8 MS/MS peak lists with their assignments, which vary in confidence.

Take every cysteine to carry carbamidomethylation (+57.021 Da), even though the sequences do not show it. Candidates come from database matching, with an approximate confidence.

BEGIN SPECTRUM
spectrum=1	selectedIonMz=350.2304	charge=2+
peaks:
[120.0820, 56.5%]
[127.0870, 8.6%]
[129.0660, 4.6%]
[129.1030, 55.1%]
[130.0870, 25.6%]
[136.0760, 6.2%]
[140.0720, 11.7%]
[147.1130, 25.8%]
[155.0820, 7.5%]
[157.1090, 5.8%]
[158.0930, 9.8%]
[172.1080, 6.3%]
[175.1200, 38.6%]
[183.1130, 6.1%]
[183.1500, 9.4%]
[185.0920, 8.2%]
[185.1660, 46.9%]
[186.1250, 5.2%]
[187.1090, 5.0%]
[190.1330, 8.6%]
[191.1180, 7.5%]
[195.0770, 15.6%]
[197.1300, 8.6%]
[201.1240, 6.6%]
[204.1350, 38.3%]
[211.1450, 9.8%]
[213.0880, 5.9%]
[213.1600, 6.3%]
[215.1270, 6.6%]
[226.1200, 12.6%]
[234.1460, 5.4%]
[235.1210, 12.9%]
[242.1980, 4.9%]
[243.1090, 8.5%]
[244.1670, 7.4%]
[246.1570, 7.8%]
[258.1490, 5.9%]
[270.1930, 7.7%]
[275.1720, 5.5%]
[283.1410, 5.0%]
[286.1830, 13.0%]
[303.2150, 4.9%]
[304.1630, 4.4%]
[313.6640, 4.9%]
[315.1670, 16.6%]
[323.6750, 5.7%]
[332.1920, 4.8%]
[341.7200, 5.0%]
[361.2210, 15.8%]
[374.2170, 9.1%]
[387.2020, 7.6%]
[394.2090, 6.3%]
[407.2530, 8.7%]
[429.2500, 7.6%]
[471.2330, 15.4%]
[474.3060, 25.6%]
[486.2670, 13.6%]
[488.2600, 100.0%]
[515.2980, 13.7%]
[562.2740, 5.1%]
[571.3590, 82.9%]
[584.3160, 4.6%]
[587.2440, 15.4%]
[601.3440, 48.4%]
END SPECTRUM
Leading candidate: KPAKGAK (prob. 0.95)
PTMs: none | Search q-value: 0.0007
Matched peaks:
* 129.1030 = y(1)-H2O
* 130.0870 = y(1)-NH3
* 147.1130 = y(1)
* 201.1240 = y(2)-NH3
* 258.1490 = y(3)-NH3
* 275.1720 = y(3)
* 286.1830 = y(6)^2
* 341.7200 = precursor-NH3^2
* 474.3060 = y(5)
* 571.3590 = y(6)

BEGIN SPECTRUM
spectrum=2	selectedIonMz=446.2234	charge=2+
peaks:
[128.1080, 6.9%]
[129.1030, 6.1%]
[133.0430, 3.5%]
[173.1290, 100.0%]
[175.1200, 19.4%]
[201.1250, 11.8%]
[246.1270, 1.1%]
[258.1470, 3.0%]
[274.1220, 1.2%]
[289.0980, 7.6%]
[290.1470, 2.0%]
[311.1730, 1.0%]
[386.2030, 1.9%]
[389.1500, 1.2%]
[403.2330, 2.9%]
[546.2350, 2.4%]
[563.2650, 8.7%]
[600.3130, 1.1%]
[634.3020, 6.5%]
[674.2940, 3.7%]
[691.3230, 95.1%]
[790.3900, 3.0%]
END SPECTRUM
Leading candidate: TVGACLDR (prob. 0.99)
PTMs: only the fixed ones | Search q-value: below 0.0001
Matched peaks:
* 133.0430 = C(cam) immonium
* 173.1290 = a(2)
* 175.1200 = y(1)
* 201.1250 = b(2)
* 246.1270 = internal CL-CO
* 258.1470 = b(3)
* 274.1220 = internal CL
* 289.0980 = internal GAC
* 290.1470 = y(2)
* 311.1730 = b(4)-H2O
* 386.2030 = y(3)-NH3
* 389.1500 = internal CLD
* 403.2330 = y(3)
* 546.2350 = y(4)-NH3
* 563.2650 = y(4)
* 634.3020 = y(5)
* 674.2940 = y(6)-NH3
* 691.3230 = y(6)
* 790.3900 = y(7)

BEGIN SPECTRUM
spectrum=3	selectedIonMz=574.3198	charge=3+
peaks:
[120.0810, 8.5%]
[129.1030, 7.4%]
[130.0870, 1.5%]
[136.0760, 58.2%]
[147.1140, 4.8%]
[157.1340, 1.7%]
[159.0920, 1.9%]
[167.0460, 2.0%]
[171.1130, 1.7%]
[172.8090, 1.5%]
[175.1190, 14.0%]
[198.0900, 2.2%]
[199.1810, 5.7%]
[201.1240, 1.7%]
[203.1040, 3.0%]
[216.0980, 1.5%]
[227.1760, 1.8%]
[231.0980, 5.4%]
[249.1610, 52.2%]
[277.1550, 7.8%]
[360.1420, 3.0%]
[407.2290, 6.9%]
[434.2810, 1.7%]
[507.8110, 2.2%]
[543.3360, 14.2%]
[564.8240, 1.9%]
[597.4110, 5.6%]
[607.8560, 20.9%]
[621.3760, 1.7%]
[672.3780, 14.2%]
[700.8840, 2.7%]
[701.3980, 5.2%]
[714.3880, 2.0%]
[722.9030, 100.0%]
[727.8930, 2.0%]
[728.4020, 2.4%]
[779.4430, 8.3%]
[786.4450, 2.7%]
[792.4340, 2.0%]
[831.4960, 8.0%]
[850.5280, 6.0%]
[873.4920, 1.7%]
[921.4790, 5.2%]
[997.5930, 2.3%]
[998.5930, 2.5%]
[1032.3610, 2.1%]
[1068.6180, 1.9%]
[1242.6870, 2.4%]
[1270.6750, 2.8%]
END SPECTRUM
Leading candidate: YITEEAFGGRPVIIR (prob. 0.99)
PTMs: none | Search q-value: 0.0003
Matched peaks:
* 120.0810 = F immonium
* 136.0760 = Y immonium
* 175.1190 = y(1)
* 199.1810 = internal II-CO
* 203.1040 = internal TE-CO
* 227.1760 = internal II
* 231.0980 = internal TE
* 249.1610 = a(2)
* 277.1550 = b(2)
* 360.1420 = internal TEE
* 434.2810 = y(8)^2
* 507.8110 = y(9)^2
* 543.3360 = y(10)^2
* 597.4110 = y(5)
* 607.8560 = y(11)^2
* 672.3780 = y(12)^2
* 714.3880 = y(13)-NH3^2
* 722.9030 = y(13)^2
* 779.4430 = y(14)^2
* 850.5280 = y(8)-NH3
* 997.5930 = y(9)-NH3
* 998.5930 = y(9)-NH3 13C

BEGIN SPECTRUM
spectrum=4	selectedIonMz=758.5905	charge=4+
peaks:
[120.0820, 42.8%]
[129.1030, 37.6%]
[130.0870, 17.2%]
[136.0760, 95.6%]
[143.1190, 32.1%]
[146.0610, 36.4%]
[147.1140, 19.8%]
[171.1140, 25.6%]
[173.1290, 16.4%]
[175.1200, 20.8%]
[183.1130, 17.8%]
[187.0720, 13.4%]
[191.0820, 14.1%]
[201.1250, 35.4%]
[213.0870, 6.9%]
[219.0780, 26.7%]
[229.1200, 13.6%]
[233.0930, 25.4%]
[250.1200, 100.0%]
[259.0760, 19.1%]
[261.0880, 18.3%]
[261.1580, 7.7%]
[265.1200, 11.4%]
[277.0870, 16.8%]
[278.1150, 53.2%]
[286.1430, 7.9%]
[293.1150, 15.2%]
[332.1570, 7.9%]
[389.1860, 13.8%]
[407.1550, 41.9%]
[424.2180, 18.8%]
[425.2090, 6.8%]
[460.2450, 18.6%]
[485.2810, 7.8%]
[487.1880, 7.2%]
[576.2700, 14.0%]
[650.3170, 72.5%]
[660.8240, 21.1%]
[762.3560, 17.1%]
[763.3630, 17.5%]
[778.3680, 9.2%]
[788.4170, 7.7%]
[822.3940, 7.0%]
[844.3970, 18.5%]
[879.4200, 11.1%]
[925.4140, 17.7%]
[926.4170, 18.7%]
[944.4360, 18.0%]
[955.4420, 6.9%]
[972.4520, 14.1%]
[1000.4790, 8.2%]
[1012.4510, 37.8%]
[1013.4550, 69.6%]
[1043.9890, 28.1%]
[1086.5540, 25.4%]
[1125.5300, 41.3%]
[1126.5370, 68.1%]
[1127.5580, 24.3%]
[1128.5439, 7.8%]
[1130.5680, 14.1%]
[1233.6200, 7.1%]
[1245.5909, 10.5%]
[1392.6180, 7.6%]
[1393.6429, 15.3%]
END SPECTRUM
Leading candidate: NYEVEM(+15.99)YSIEDHLFCIQGHPEYNK (prob. 0.99)
PTMs: oxidation on M6 | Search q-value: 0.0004
Matched peaks:
* 120.0820 = F immonium
* 129.1030 = y(1)-H2O
* 130.0870 = y(1)-NH3
* 136.0760 = Y immonium
* 147.1140 = y(1)
* 173.1290 = internal SI-CO
* 183.1130 = internal SI-H2O
* 201.1250 = internal SI
* 229.1200 = internal EV
* 250.1200 = a(2)
* 259.0760 = internal EM(+15.99)-H2O
* 261.0880 = b(2)-NH3
* 261.1580 = y(2)
* 265.1200 = internal YE-CO
* 277.0870 = internal EM(+15.99)
* 278.1150 = b(2)
* 293.1150 = internal YE
* 407.1550 = b(3)
* 424.2180 = y(3)
* 650.3170 = y(5)
* 844.3970 = y(7)
* 879.4200 = y(14)^2
* 955.4420 = y(8)-NH3
* 972.4520 = y(8)
* 1000.4790 = y(16)^2
* 1043.9890 = y(17)^2
* 1125.5300 = y(18)^2
* 1245.5909 = y(10)
* 1392.6180 = y(11)

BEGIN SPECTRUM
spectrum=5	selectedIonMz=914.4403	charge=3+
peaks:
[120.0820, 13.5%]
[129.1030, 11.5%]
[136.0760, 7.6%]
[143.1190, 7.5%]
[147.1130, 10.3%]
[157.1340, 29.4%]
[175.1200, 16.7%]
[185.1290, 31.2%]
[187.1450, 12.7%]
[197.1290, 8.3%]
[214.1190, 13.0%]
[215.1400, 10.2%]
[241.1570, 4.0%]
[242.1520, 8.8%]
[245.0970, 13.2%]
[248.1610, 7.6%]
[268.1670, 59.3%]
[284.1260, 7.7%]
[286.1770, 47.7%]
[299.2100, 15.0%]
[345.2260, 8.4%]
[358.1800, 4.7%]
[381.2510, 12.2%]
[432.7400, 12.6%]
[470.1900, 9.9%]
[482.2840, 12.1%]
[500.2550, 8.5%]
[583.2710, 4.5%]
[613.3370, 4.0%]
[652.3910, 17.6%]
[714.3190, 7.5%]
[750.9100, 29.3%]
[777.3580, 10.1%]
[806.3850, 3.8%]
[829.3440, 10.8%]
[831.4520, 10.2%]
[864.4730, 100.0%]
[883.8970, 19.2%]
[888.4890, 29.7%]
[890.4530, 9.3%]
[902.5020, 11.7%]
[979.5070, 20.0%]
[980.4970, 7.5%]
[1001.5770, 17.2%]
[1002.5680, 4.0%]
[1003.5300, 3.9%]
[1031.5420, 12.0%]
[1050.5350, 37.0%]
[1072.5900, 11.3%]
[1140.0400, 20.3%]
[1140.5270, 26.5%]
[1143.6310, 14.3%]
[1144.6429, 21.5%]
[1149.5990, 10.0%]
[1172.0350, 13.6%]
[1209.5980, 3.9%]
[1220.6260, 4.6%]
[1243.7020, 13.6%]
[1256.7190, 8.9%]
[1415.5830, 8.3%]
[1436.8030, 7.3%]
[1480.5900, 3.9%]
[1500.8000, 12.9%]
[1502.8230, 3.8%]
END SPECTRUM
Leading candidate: AITLPGEGEIMDM(+15.99)M(+15.99)AVADPDAVHAVR (prob. 0.35); alternatively AITLPGEGEIM(+15.99)DMM(+15.99)AVADPDAVHAVR (prob. 0.25); alternatively AITLPGEGEIM(+15.99)DM(+15.99)MAVADPDAVHAVR (prob. 0.25)
Matched peaks, taking the likeliest candidate:
* 157.1340 = a(2)
* 175.1200 = y(1)
* 185.1290 = b(2)
* 187.1450 = internal IT-CO
* 197.1290 = internal IT-H2O
* 215.1400 = internal IT
* 242.1520 = internal AVA
* 268.1670 = b(3)-H2O
* 284.1260 = internal PGE
* 286.1770 = b(3)
* 345.2260 = y(3)
* 381.2510 = b(4)-H2O
* 432.7400 = y(8)^2
* 470.1900 = internal PGEGE
* 482.2840 = y(4)
* 583.2710 = internal PGEGEI
* 652.3910 = y(6)
* 864.4730 = y(8)
* 979.5070 = y(9)
* 1050.5350 = y(10)
* 1149.5990 = y(11)
* 1172.0350 = y(22)^2
* 1209.5980 = b(12)-H2O

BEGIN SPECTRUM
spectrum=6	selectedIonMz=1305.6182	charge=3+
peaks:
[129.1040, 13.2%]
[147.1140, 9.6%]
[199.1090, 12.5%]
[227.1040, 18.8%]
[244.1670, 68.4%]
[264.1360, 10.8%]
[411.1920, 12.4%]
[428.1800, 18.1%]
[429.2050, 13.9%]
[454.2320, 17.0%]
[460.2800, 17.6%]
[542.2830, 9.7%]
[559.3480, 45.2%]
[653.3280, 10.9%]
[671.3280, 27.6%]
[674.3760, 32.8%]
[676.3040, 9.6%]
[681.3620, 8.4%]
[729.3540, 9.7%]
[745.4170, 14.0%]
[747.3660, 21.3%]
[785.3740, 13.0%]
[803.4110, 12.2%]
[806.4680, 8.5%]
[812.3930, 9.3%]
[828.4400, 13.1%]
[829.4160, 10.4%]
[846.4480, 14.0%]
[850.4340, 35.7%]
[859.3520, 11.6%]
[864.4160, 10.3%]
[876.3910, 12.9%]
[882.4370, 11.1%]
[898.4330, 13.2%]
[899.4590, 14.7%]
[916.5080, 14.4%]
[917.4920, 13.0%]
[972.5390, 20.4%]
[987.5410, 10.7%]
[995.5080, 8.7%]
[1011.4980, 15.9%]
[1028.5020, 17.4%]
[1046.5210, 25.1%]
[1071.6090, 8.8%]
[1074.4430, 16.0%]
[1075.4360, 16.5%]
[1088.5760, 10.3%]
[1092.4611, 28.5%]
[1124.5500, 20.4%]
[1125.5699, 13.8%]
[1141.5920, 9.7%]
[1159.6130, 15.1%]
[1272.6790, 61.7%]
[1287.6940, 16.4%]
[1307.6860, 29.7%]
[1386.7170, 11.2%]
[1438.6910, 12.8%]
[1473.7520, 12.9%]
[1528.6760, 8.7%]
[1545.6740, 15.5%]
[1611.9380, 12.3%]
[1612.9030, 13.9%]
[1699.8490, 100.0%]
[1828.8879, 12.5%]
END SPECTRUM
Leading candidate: IETNAM(+15.99)AESEPELNPTTELEPESNPSTALETESIPK (prob. 0.90)
PTMs: oxidation on M6 | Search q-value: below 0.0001
Matched peaks:
* 129.1040 = y(1)-H2O
* 147.1140 = y(1)
* 199.1090 = internal PT
* 227.1040 = internal EP
* 244.1670 = y(2)
* 428.1800 = internal PESN
* 454.2320 = internal PELN
* 542.2830 = internal PTTEL
* 671.3280 = internal PTTELE
* 674.3760 = y(6)
* 676.3040 = b(6)
* 803.4110 = y(7)
* 850.4340 = y(16)^2
* 859.3520 = b(8)-NH3
* 876.3910 = b(8)
* 916.5080 = y(8)
* 987.5410 = y(9)
* 1074.4430 = b(10)-H2O
* 1075.4360 = b(10)-NH3
* 1088.5760 = y(10)
* 1092.4611 = b(10)
* 1272.6790 = y(12)
* 1386.7170 = y(13)
* 1473.7520 = y(14)
* 1528.6760 = b(14)-NH3
* 1545.6740 = b(14)
* 1699.8490 = y(16)
* 1828.8879 = y(17)

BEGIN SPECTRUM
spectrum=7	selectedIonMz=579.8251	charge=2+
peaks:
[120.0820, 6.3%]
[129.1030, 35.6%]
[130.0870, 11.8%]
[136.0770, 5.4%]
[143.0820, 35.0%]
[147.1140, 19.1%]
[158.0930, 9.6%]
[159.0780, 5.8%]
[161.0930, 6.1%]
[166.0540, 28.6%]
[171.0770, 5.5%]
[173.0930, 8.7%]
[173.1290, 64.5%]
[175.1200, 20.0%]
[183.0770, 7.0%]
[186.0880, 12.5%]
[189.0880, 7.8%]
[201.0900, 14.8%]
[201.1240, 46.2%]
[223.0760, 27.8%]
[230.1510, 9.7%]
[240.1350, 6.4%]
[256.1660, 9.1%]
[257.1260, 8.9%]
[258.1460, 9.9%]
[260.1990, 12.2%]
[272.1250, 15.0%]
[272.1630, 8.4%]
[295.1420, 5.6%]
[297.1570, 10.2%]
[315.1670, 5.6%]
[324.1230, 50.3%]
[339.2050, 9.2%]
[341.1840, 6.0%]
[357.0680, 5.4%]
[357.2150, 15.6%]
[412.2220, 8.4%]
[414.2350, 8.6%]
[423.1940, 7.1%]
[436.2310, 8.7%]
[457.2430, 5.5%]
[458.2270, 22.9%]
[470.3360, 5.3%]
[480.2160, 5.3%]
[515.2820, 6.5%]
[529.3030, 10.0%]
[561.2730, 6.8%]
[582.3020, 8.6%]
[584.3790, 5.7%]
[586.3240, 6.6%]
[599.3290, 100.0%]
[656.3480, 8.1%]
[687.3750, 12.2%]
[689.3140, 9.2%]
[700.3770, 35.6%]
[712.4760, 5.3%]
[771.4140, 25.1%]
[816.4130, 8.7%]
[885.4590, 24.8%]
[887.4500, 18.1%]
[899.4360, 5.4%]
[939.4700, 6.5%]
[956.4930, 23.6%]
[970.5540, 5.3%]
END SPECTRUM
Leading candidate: TSEEKNPIIK (prob. 0.90)
PTMs: none | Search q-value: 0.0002
Matched peaks:
* 129.1030 = y(1)-H2O
* 130.0870 = y(1)-NH3
* 147.1140 = y(1)
* 161.0930 = a(2)
* 171.0770 = b(2)-H2O
* 189.0880 = b(2)
* 260.1990 = y(2)
* 470.3360 = y(4)
* 529.3030 = y(9)^2
* 584.3790 = y(5)
* 689.3140 = b(6)
* 712.4760 = y(6)
* 970.5540 = y(8)

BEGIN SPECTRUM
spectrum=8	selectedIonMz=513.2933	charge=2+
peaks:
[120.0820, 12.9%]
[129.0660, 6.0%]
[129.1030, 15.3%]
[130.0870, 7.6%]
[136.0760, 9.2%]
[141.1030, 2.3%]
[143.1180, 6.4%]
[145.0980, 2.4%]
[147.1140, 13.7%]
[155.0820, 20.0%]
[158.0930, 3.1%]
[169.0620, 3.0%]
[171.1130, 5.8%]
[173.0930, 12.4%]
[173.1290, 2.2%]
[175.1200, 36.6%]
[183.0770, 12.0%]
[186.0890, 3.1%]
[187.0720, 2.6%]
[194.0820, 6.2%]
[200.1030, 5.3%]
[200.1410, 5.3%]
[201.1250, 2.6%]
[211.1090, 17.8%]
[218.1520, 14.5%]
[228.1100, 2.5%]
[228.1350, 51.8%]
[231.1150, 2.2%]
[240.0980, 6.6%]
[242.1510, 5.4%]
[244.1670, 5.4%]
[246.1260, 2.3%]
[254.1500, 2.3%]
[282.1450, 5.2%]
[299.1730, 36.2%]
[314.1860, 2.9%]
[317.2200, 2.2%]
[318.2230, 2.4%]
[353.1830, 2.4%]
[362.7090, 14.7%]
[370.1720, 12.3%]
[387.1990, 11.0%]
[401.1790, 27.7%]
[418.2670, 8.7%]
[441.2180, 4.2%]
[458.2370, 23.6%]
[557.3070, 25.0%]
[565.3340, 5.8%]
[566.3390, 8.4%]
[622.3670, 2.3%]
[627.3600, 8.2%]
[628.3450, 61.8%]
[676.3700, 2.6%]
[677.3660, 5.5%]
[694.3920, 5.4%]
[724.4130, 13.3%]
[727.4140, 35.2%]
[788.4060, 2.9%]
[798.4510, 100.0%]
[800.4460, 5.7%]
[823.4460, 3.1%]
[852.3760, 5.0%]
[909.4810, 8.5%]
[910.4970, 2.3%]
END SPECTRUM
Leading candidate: VQAVAVAPDR (prob. 0.99)
PTMs: none | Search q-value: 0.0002
Matched peaks:
* 143.1180 = internal AV-CO
* 158.0930 = y(1)-NH3
* 171.1130 = internal AV
* 175.1200 = y(1)
* 200.1030 = internal QA
* 200.1410 = a(2)
* 211.1090 = b(2)-NH3
* 228.1350 = b(2)
* 242.1510 = internal AVA
* 282.1450 = b(3)-NH3
* 299.1730 = b(3)
* 370.1720 = y(3)-NH3
* 387.1990 = y(3)
* 458.2370 = y(4)
* 557.3070 = y(5)
* 628.3450 = y(6)
* 727.4140 = y(7)
* 798.4510 = y(8)
* 909.4810 = y(9)-NH3

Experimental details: Material from Arabidopsis thaliana was analysed. For digestion, trypsin was used. Measurements were performed with Q Exactive as the instrument.